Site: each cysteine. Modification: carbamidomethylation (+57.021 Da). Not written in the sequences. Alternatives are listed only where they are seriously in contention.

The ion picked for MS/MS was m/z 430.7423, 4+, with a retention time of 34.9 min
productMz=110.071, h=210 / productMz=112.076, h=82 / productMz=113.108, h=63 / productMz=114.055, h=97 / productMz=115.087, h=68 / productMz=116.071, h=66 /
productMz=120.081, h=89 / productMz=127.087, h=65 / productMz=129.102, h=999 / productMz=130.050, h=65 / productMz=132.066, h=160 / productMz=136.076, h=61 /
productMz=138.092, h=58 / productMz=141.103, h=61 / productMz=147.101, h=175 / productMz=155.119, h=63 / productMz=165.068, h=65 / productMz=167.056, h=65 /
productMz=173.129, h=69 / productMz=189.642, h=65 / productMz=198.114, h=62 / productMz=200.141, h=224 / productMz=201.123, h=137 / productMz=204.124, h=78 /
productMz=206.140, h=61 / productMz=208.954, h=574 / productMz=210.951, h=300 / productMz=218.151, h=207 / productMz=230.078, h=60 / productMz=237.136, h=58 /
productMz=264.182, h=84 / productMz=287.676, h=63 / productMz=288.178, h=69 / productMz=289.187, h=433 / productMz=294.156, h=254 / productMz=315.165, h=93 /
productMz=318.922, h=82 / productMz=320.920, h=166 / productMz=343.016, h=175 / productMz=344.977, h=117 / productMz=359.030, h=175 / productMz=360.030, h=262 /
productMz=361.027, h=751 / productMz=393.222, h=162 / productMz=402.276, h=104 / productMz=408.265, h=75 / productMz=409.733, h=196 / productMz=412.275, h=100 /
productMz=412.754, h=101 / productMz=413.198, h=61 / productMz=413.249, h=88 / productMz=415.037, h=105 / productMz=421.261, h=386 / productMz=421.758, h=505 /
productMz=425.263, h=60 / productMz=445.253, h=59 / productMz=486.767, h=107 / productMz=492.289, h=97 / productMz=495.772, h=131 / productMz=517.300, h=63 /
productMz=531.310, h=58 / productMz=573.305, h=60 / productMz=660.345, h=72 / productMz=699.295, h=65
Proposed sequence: GVHVVKPGDTVNDIAKA, 99%
Precursor mass error: +5.0 ppm; Bonds covered: 9 of 16
Fragment assignments:
productMz=110.071, h=210, annotation=imm H / productMz=112.076, h=82, annotation=unassigned / productMz=113.108, h=63, annotation=unassigned / productMz=114.055, h=97, annotation=unassigned / productMz=115.087, h=68, annotation=unassigned / productMz=116.071, h=66, annotation=unassigned /
productMz=120.081, h=89, annotation=unassigned / productMz=127.087, h=65, annotation=unassigned / productMz=129.102, h=999, annotation=a2 / productMz=130.050, h=65, annotation=unassigned / productMz=132.066, h=160, annotation=unassigned / productMz=136.076, h=61, annotation=unassigned /
productMz=138.092, h=58, annotation=unassigned / productMz=141.103, h=61, annotation=unassigned / productMz=147.101, h=175, annotation=unassigned / productMz=155.119, h=63, annotation=unassigned / productMz=165.068, h=65, annotation=unassigned / productMz=167.056, h=65, annotation=unassigned /
productMz=173.129, h=69, annotation=unassigned / productMz=189.642, h=65, annotation=unassigned / productMz=198.114, h=62, annotation=unassigned / productMz=200.141, h=224, annotation=y2-H2O / productMz=201.123, h=137, annotation=y2-NH3 / productMz=204.124, h=78, annotation=unassigned /
productMz=206.140, h=61, annotation=unassigned / productMz=208.954, h=574, annotation=unassigned / productMz=210.951, h=300, annotation=unassigned / productMz=218.151, h=207, annotation=y2 / productMz=230.078, h=60, annotation=unassigned / productMz=237.136, h=58, annotation=unassigned /
productMz=264.182, h=84, annotation=unassigned / productMz=287.676, h=63, annotation=unassigned / productMz=288.178, h=69, annotation=unassigned / productMz=289.187, h=433, annotation=y3 / productMz=294.156, h=254, annotation=b3 / productMz=315.165, h=93, annotation=TVN internal /
productMz=318.922, h=82, annotation=unassigned / productMz=320.920, h=166, annotation=unassigned / productMz=343.016, h=175, annotation=unassigned / productMz=344.977, h=117, annotation=unassigned / productMz=359.030, h=175, annotation=unassigned / productMz=360.030, h=262, annotation=unassigned /
productMz=361.027, h=751, annotation=unassigned / productMz=393.222, h=162, annotation=b4 / productMz=402.276, h=104, annotation=y4 / productMz=408.265, h=75, annotation=unassigned / productMz=409.733, h=196, annotation=unassigned / productMz=412.275, h=100, annotation=unassigned /
productMz=412.754, h=101, annotation=unassigned / productMz=413.198, h=61, annotation=unassigned / productMz=413.249, h=88, annotation=unassigned / productMz=415.037, h=105, annotation=unassigned / productMz=421.261, h=386, annotation=unassigned / productMz=421.758, h=505, annotation=unassigned /
productMz=425.263, h=60, annotation=unassigned / productMz=445.253, h=59, annotation=b9²⁺ / productMz=486.767, h=107, annotation=b10-H2O²⁺ / productMz=492.289, h=97, annotation=b5 / productMz=495.772, h=131, annotation=b10²⁺ / productMz=517.300, h=63, annotation=y5 /
productMz=531.310, h=58, annotation=unassigned / productMz=573.305, h=60, annotation=unassigned / productMz=660.345, h=72, annotation=unassigned / productMz=699.295, h=65, annotation=unassigned

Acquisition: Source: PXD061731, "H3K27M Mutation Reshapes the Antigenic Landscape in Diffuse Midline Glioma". The material is from Homo sapiens. Experimental condition: strain: BT245; material: cells; genotype: H3K27M knockout (mutant H3F3A allele disrupted); health: diffuse midline glioma, H3K27-altered; treatment: untreated; medium: tumour stem medium; extract: HLA class I immunoprecipitation (W6/32). Measurement was carried out with no protease digestion. Instrument = Orbitrap Exploris 480; fragmentation = HCD.